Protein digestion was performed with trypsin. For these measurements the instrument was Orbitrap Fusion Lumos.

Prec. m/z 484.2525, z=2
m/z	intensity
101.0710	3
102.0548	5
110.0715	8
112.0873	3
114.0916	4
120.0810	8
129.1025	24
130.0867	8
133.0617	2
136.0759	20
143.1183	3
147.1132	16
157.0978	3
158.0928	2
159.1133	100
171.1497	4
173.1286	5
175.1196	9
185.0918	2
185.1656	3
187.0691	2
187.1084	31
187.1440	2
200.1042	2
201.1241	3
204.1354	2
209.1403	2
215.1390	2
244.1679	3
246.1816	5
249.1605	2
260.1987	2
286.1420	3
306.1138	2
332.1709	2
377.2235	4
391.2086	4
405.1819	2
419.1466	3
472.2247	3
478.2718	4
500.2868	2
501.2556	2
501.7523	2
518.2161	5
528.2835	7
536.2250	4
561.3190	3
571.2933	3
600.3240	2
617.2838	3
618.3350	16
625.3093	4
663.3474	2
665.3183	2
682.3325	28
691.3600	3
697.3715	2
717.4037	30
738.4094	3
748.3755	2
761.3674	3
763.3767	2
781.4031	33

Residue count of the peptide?
9 residues in total.

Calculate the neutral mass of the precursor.
The expression (m/z − 1.00728) × 2 evaluates to 966.490 Da.

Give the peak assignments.
147.11 -> y1 | 246.18 -> y2 | 377.22 -> y3 | 478.27 -> y4 | 625.31 -> y5 | 682.33 -> y6 | 781.40 -> y7 | 391.21 -> y7++ | 187.11 -> b2 | 129.10 -> y1-H2O | 130.09 -> y1-NH3 | 618.34 -> y6-CH4SO | 717.40 -> y7-CH4SO | 763.38 -> y7-H2O | 472.22 -> b5-H2O | 159.11 -> a2 | 157.10 -> VG internal | 306.11 -> GM[Oxidation]T internal | 405.18 -> VGM[Oxidation]T internal

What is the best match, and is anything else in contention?
1) SVVGM[Oxidation]TMVK (0.99)

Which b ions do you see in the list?
b2.

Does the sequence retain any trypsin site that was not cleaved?
No.

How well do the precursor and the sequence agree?
+2.7 ppm, based on a calculated m/z of 484.2512.